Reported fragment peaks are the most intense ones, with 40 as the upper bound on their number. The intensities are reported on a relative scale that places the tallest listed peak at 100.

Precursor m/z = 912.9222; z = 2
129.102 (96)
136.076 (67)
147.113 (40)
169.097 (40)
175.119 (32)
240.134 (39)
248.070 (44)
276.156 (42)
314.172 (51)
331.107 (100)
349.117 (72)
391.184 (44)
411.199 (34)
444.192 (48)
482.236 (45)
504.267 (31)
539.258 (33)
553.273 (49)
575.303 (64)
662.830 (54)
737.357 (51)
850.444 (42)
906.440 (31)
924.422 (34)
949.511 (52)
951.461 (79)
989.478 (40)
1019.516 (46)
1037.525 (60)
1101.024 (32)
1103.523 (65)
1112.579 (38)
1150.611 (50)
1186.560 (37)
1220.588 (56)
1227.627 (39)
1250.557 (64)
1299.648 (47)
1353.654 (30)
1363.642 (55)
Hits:
1. C(+57.02)STILM(+15.99)NGEEVALDEK, probability 0.99
Modified residues: carbamidomethylation on C1 and oxidation on M6 | Explained intensity: 42% | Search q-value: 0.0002 | Measured neutral mass: 1823.830 Da | Order taken from the database: C1-S2, L5-M6, G8-V11
What each peak is: y(1)-18 at 129.102, y(1) at 147.113, b(2) at 248.070, y(2) at 276.156, b(3)-18 at 331.107, b(3) at 349.117, y(3) at 391.184, b(4)-18 at 444.192, y(4) at 504.267, y(5) at 575.303, y(9) at 989.478, y(10) at 1103.523, y(11)-64 at 1186.560, y(12)-64 at 1299.648, y(12) at 1363.642

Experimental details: The sample analysed here came from Pocillopora acuta. Sample conditions: material: whole larvae (pool of 10); time: stage 4 settler. Peptides were generated by digestion with trypsin. Setup: Q Exactive HF, HCD.